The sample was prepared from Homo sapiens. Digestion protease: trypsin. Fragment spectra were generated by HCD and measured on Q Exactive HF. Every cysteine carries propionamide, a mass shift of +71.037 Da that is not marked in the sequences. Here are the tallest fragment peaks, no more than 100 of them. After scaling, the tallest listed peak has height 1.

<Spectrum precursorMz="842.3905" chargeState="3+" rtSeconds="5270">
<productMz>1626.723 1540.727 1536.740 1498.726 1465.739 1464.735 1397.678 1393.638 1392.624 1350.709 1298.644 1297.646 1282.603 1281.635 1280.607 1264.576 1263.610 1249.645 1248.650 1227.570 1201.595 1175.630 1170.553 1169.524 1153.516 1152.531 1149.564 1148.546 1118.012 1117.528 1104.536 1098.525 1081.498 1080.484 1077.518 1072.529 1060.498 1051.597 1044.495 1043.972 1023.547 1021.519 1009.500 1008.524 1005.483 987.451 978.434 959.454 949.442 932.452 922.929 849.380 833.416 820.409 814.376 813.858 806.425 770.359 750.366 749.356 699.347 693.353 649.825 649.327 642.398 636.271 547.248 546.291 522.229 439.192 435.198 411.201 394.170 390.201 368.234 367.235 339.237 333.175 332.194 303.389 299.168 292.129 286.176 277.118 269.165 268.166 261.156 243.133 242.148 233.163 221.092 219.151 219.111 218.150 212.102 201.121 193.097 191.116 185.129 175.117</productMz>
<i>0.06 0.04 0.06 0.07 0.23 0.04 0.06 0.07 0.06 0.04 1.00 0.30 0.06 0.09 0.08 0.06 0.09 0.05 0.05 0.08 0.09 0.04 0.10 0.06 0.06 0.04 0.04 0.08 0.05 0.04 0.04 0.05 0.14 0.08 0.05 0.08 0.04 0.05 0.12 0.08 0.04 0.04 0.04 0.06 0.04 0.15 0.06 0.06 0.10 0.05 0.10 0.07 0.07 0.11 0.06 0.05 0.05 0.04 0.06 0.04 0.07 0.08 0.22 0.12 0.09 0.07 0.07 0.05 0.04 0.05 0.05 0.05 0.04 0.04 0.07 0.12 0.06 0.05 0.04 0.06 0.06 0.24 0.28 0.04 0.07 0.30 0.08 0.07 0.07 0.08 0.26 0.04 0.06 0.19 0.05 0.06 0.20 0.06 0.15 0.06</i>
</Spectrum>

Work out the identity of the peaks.
261.156 is y2, 435.198 is y3, 522.229 is y4, 636.271 is y5, 749.356 is y6, 820.409 is y7, 949.442 is y8, 1077.518 is y9, 1263.610 is y11, 1392.624 is y12, 770.359 is y13^2, 1626.723 is y14, 849.380 is y15^2, 922.929 is y16^2, 987.451 is y17^2, 1043.972 is y18^2, 1117.528 is y19^2, 221.092 is b2, 292.129 is b3, 439.192 is b4, 1060.498 is y9-NH3, 978.434 is y17-H2O^2, 193.097 is a2, 411.201 is a4, 299.168 is int(ALN), 332.194 is int(AFI), 390.201 is int(FIE), 1393.638 is y12 iso1

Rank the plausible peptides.
GYAFIEFASFEDAKEALNSCNK (firm, 99%)

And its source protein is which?
Nucleolin (NCL, P19338), residues 524 to 545.

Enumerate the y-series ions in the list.
y2, y3, y4, y5, y6, y7, y8, y9, y11, y12, y13, y14, y15, y16, y17, y18 and y19.

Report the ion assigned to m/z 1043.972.
The identity of the m/z 1043.972 peak is y18^2: the last 18 residues (IEFASFEDAKEALNSCNK), charge 2+.